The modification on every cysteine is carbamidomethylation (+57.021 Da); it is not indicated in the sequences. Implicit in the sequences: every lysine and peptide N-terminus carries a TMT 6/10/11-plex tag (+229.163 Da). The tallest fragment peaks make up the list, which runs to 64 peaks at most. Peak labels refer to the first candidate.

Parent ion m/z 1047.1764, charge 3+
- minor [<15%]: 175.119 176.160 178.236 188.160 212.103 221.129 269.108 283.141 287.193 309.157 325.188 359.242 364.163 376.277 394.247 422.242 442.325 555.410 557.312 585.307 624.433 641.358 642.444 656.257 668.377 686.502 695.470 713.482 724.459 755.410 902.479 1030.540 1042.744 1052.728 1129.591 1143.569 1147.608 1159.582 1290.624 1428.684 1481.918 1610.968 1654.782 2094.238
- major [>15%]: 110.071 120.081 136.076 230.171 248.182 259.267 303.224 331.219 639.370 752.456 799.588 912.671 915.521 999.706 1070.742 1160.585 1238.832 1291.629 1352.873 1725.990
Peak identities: y1 at 175.119; y3 at 359.242; b1 at 331.219; b4 at 639.370; b5 at 752.456; b6 at 915.521; b8 at 1147.608; y11-CH4SO at 1290.624; b8-H2O at 1129.591; a1 at 303.224; a5 at 724.459; int(PPN) at 309.157; int(PNL) at 325.188; int(PEH) at 364.163; int(PPNL) at 422.242; int(PPNLY) at 585.307; imm(H) at 110.071; imm(F) at 120.081; imm(Y) at 136.076; whole tag at 230.171
Leading candidate: TPPNLYMTFQPEHM(+15.99)EQFSPMEALR
Chance of being right: 55%
Could also be: TPPNLYMTFQPEHMEQFSPM(+15.99)EALR [35%]
Protein: Protein CotJA (cotJA, Q45536)
Protein positions: 33-56
Neutral mass: 3138.507 Da

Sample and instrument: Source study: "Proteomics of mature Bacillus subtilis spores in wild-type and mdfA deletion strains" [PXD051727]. Organism: Bacillus subtilis PY79. The sample: strain: PY79; material: mature spores; extract: high pH reversed-phase peptide fraction; fraction: 5. Cleavage enzyme: trypsin. Mass spectrometer used: Orbitrap Fusion.